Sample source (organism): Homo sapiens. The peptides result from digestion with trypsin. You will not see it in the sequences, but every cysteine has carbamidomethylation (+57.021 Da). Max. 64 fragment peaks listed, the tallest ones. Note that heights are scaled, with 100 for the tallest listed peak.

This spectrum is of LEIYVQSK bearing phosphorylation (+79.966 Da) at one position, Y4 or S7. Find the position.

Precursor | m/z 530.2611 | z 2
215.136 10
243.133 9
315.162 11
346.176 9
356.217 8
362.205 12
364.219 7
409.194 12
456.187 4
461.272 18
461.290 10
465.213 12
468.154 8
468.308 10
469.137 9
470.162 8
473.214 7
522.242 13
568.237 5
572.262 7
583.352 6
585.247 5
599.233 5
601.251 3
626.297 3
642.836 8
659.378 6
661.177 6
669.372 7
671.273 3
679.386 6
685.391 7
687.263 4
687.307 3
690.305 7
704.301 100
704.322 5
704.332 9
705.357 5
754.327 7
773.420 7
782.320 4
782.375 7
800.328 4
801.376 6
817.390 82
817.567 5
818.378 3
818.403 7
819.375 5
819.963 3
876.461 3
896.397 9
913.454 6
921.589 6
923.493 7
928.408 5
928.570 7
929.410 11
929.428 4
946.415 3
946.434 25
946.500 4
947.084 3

A fit to y3 at 362.205 and y4 at 461.272 is obtained with Y4 and not with S7. So it is Y4: LEIY(+79.97)VQSK.

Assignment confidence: high
Explained peaks:
| m/z | ion |
|---|---|
| 215.136 | a2 |
| 243.133 | b2 |
| 356.217 | b3 |
| 362.205 | y3 |
| 409.194 | y6^2 |
| 456.187 | int IY(+79.97)V |
| 461.272 | y4 |
| 465.213 | y7-NH3^2 |
| 687.263 | y5-NH3 |
| 704.301 | y5 |
| 817.390 | y6 |
| 896.397 | b7-NH3 |
| 928.408 | y7-H2O |
| 929.410 | y7-NH3 |
| 946.434 | y7 |